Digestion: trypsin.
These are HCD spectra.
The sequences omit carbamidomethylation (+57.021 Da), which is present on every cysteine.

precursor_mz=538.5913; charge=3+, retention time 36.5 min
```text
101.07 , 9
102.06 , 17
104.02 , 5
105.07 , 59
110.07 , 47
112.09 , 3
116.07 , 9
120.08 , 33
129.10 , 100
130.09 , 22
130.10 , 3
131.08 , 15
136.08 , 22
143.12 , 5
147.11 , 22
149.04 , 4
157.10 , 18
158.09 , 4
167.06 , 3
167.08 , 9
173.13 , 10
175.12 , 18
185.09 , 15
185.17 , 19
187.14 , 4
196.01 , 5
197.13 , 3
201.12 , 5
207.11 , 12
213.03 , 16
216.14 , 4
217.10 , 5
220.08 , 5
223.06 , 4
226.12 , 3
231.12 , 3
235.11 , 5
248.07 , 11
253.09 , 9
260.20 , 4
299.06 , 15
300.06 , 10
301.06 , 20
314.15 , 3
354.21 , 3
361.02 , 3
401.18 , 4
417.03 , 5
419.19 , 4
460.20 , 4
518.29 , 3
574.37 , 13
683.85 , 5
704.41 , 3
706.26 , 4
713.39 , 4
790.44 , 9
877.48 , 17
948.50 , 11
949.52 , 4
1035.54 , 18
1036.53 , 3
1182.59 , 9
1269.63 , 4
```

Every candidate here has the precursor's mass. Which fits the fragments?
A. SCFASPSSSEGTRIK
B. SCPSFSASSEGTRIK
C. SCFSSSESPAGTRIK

Option B. Ion types: b and y; matched: 7 for A, 11 for B and 5 for C.

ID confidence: firm, 99%
Annotation: imm E 102.06; imm R-NH3 112.09; imm F 120.08; y1-H2O 129.10; y1-NH3 130.09; y1 147.11; a2 220.08; b2 248.07; y2 260.20; PSFS internal 419.19; y5 574.37; y13(2+) 683.85; y7 790.44; y8 877.48; y9 948.50; y10 1035.54; y11 1182.59; y12 1269.63